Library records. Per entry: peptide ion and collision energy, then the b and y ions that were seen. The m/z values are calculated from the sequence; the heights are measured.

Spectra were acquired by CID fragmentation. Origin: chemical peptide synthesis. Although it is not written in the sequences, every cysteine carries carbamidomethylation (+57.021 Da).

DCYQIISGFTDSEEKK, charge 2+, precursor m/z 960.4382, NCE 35
```
1127.5215[999] [y10]
1240.6056[780] [y11]
902.9247[533] [y15(2+)]
1040.4895[459] [y9]
680.2708[358] [b5]
1353.6897[279] [y12]
620.3250[236] [y5]
567.1868[182] [b4]
822.9094[181] [y14(2+)]
836.3996[172] [y7]
793.3549[143] [b6]
983.4680[106] [y8]
880.3869[82] [b7]
1084.4768[82] [b9]
439.1282[76] [b3]
735.3519[63] [y6]
1645.6687[53] [b14]
1481.7482[52] [y13]
741.3777[40] [y13(2+)]
276.0649[37] [b2]
1300.5514[36] [b11]
937.4084[33] [b8]
1185.5245[33] [b10]
404.2504[23] [y3]
1644.8115[15] [y14]
275.2078[15] [y2]
1516.6261[14] [b13]
1773.7635[14] [b15]
533.2930[14] [y4]
677.3484[11] [y12(2+)]
1387.5835[8] [b12]
887.3854[5] [b15(2+)]
492.2376[5] [y8(2+)]
564.2644[5] [y10(2+)]
```

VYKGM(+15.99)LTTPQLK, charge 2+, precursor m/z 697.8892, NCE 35
```
566.8234[999] [y10(2+)]
1004.5445[665] [y9]
485.3082[387] [y4]
648.3550[267] [y11(2+)]
800.4876[179] [y7]
586.3559[178] [y5]
910.4703[174] [b8]
687.4036[170] [y6]
1132.6394[123] [y10]
947.5230[102] [y8]
809.4226[94] [b7]
1248.6656[80] [b11]
568.2944[63] [b10(2+)]
595.2908[54] [b5]
708.3749[52] [b6]
1135.5817[50] [b10]
448.2554[50] [b4]
624.8365[35] [b11(2+)]
391.2340[30] [b3]
260.1969[30] [y2]
263.1390[27] [b2]
388.2554[14] [y3]
504.2652[11] [b9(2+)]
1007.5230[9] [b9]
474.2652[4] [y8(2+)]
405.2149[4] [b7(2+)]
344.2054[3] [y6(2+)]
1295.7028[2] [y11]
```

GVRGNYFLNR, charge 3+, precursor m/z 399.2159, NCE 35
```
402.2459[999] [y3]
289.1619[716] [y2]
549.3143[675] [y4]
275.1608[638] [y4(2+)]
647.3260[507] [b6]
324.1666[421] [b6(2+)]
454.2429[331] [b8(2+)]
175.1190[223] [y1]
201.6266[172] [y3(2+)]
484.2627[155] [b5]
520.2752[116] [y8(2+)]
356.6925[115] [y5(2+)]
794.3944[92] [b7]
313.1983[76] [b3]
157.0972[31] [b2]
157.1028[31] [b3(2+)]
712.3777[17] [y5]
242.6350[9] [b5(2+)]
370.2197[8] [b4]
442.2247[7] [y7(2+)]
185.6135[2] [b4(2+)]
826.4206[2] [y6]
907.4785[1] [b8]
```

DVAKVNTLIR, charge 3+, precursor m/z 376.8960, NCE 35
```
457.7927[999] [y8(2+)]
215.1026[148] [b2]
288.2030[27] [y2]
422.2742[16] [y7(2+)]
421.2425[10] [b8(2+)]
401.2871[9] [y3]
728.3937[6] [b7]
358.2267[4] [y6(2+)]
502.3347[3] [y4]
414.2347[3] [b4]
715.4461[3] [y6]
175.1190[3] [y1]
201.1472[3] [y3(2+)]
286.1397[3] [b3]
507.3269[2] [y9(2+)]
251.6710[2] [y4(2+)]
314.1767[1] [b6(2+)]
627.3461[1] [b6]
616.3777[1] [y5]
308.6925[1] [y5(2+)]
513.3031[1] [b5]
477.7846[1] [b9(2+)]
144.6051[1] [y2(2+)]
841.4778[1] [b8]
257.1552[1] [b5(2+)]
843.5411[1] [y7]
207.6210[1] [b4(2+)]
914.5782[1] [y8]
```

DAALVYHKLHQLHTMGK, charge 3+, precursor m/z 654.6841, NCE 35
```
796.4299[999] [y13(2+)]
746.8957[892] [y12(2+)]
852.9720[514] [y14(2+)]
888.4905[320] [y15(2+)]
879.9590[211] [b15(2+)]
258.1085[208] [b3]
908.4698[150] [b16(2+)]
814.4240[131] [y7]
814.4388[131] [b14(2+)]
371.1925[126] [b4]
574.8142[123] [b10(2+)]
763.9150[104] [b13(2+)]
596.8346[103] [y10(2+)]
686.3654[94] [y6]
665.3641[72] [y11(2+)]
573.2814[64] [y5]
470.2609[64] [b5]
476.2451[62] [y8(2+)]
638.8435[58] [b11(2+)]
951.4829[56] [y8]
695.3855[55] [b12(2+)]
633.3243[45] [b6]
1064.5670[43] [y9]
436.2224[36] [y4]
770.3832[32] [b7]
898.4781[28] [b8]
532.7871[28] [y9(2+)]
187.0713[27] [b2]
1011.5622[24] [b9]
1192.6619[24] [y10]
335.1747[23] [y3]
506.2847[16] [b9(2+)]
204.1343[14] [y2]
1148.6211[13] [b10]
449.7427[8] [b8(2+)]
1389.7638[4] [b12]
287.1443[3] [y5(2+)]
1329.7208[2] [y11]
1526.8226[1] [b13]
1276.6797[1] [b11]
```

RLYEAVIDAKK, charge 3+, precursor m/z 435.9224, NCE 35
```
574.3559[999] [y5]
633.3355[885] [b5]
461.2718[668] [y4]
732.4039[519] [b6]
287.6816[388] [y5(2+)]
562.2984[313] [b4]
575.3293[274] [y10(2+)]
337.2158[163] [y6(2+)]
346.2449[150] [y3]
372.7343[150] [y7(2+)]
673.4243[121] [y6]
317.1714[97] [b5(2+)]
366.7056[75] [b6(2+)]
423.2476[45] [b7(2+)]
147.1128[41] [y1]
744.4614[37] [y7]
173.6261[35] [y3(2+)]
281.6528[32] [b4(2+)]
270.1924[30] [b2]
1031.5520[29] [b9]
275.2078[26] [y2]
960.5149[19] [b8]
231.1396[16] [y4(2+)]
480.7611[14] [b8(2+)]
580.3271[13] [b10(2+)]
845.4880[11] [b7]
516.2797[7] [b9(2+)]
217.1315[2] [b3(2+)]
873.5040[2] [y8]
433.2558[1] [b3]
138.1075[1] [y2(2+)]
437.2556[1] [y8(2+)]
1036.5674[1] [y9]
```

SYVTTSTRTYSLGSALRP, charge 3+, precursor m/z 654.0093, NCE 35
```
922.9787[999] [b17(2+)]
600.3464[612] [y6]
805.9285[418] [y15(2+)]
680.8408[336] [b12(2+)]
855.4626[308] [y16(2+)]
844.9282[266] [b16(2+)]
704.8808[160] [y13(2+)]
639.2985[158] [b6]
610.8409[153] [y11(2+)]
755.4046[145] [y14(2+)]
788.3861[140] [b15(2+)]
800.4625[138] [y8]
624.2988[135] [b11(2+)]
543.3250[133] [y5]
580.7828[99] [b10(2+)]
709.3515[84] [b13(2+)]
713.4304[83] [y7]
385.2558[71] [y3]
456.2929[65] [y4]
752.8676[52] [b14(2+)]
251.1026[51] [b2]
552.2664[49] [b5]
532.7904[47] [y10(2+)]
451.2187[45] [b4]
896.4472[44] [b8]
350.1711[37] [b3]
272.1661[36] [y5(2+)]
272.1717[36] [y2]
1160.5582[34] [b10]
482.2665[34] [y9(2+)]
499.2511[32] [b9(2+)]
661.3647[28] [y12(2+)]
997.4949[24] [b9]
1247.5902[22] [b11]
963.5258[20] [y9]
448.7273[19] [b8(2+)]
400.7349[18] [y8(2+)]
357.2189[18] [y7(2+)]
1064.5735[16] [y10]
300.6768[11] [y6(2+)]
740.3461[6] [b7]
1417.6958[2] [b13]
193.1315[2] [y3(2+)]
```

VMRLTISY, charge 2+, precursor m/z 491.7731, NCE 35
```
714.4331[999] [b6]
269.1132[682] [y2]
801.4651[644] [b7]
182.0812[364] [y1]
483.2449[266] [y4]
601.3490[186] [b5]
752.4301[145] [y6]
387.2173[129] [b3]
401.2362[113] [b7(2+)]
382.1973[97] [y3]
596.3290[46] [y5]
500.3014[35] [b4]
231.1162[31] [b2]
883.4706[20] [y7]
357.7202[13] [b6(2+)]
376.7187[1] [y6(2+)]
301.1782[1] [b5(2+)]
```

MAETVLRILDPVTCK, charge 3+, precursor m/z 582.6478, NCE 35
```
772.4293[999] [y13(2+)]
807.9478[600] [y14(2+)]
607.8499[460] [y10(2+)]
707.9080[367] [y12(2+)]
719.3392[316] [y6]
604.3123[312] [y5]
514.3021[286] [b9(2+)]
571.8156[212] [b10(2+)]
657.3841[158] [y11(2+)]
302.6598[135] [y5(2+)]
457.7600[117] [b8(2+)]
401.2180[115] [b7(2+)]
720.4000[107] [b13(2+)]
551.3079[101] [y9(2+)]
914.5128[93] [b8]
532.2435[89] [b5]
332.1275[72] [b3]
832.4233[69] [y7]
203.0849[69] [b2]
360.1733[53] [y6(2+)]
801.4287[49] [b7]
1142.6238[41] [b10]
507.2596[35] [y4]
433.1751[34] [b4]
945.5074[32] [y8]
408.1911[27] [y3]
645.3276[25] [b6]
416.7153[24] [y7(2+)]
669.8762[20] [b12(2+)]
1027.5969[19] [b9]
473.2573[17] [y8(2+)]
307.1435[6] [y2]
254.1334[3] [y4(2+)]
```

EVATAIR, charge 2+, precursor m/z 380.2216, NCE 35
```
359.2401[999] [y3]
288.2030[525] [y2]
531.3250[310] [y5]
460.2878[301] [y4]
266.1661[258] [y5(2+)]
175.1190[167] [y1]
229.1183[77] [b2]
300.1554[21] [b3]
230.6475[17] [y4(2+)]
401.2031[6] [b4]
315.7003[6] [y6(2+)]
585.3243[6] [b6]
472.2402[4] [b5]
630.3933[3] [y6]
```

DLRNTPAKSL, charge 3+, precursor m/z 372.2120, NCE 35
```
515.3188[999] [y5]
300.6586[800] [b5(2+)]
258.1630[726] [y5(2+)]
600.3100[222] [b5]
492.2671[206] [b9(2+)]
418.2660[179] [y4]
443.7589[145] [y8(2+)]
499.2623[121] [b4]
385.2194[114] [b3]
229.1183[94] [b2]
349.1850[79] [b6(2+)]
500.3009[64] [y9(2+)]
308.6869[50] [y6(2+)]
132.1019[40] [y1]
347.2289[36] [y3]
219.1339[28] [y2]
365.7083[16] [y7(2+)]
448.7511[11] [b8(2+)]
616.3665[9] [y6]
250.1348[7] [b4(2+)]
193.1133[5] [b3(2+)]
174.1181[1] [y3(2+)]
768.3999[1] [b7]
730.4094[1] [y7]
```

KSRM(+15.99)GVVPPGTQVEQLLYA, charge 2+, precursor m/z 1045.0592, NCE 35
```
919.0037[999] [b17(2+)]
1000.5353[956] [b18(2+)]
1315.6892[929] [y12]
774.4291[737] [b7]
968.5346[420] [b9]
862.4616[278] [b16(2+)]
805.9196[87] [b15(2+)]
981.0117[85] [y18(2+)]
937.4957[60] [y17(2+)]
675.3607[60] [b6]
1482.7733[41] [b14]
871.4818[39] [b8]
1353.7307[39] [b13]
1064.5623[36] [y9]
1414.7577[35] [y13]
741.8903[28] [b14(2+)]
1218.6365[28] [y11]
1254.6624[26] [b12]
1025.5560[19] [b10]
1126.6038[16] [b11]
677.3690[16] [b13(2+)]
372.2354[13] [b3]
835.4560[13] [y7]
963.5146[13] [y8]
607.3450[10] [y5]
736.3876[10] [y6]
519.2708[7] [b4]
1121.5837[7] [y10]
627.8348[6] [b12(2+)]
513.2817[6] [b10(2+)]
1570.8475[5] [y15]
366.2024[5] [y3]
1610.8319[4] [b15]
576.2922[3] [b5]
1873.9840[2] [y17]
1837.0000[2] [b17]
1961.0161[1] [y18]
479.2864[1] [y4]
1717.8829[1] [y16]
1723.9160[1] [b16]
```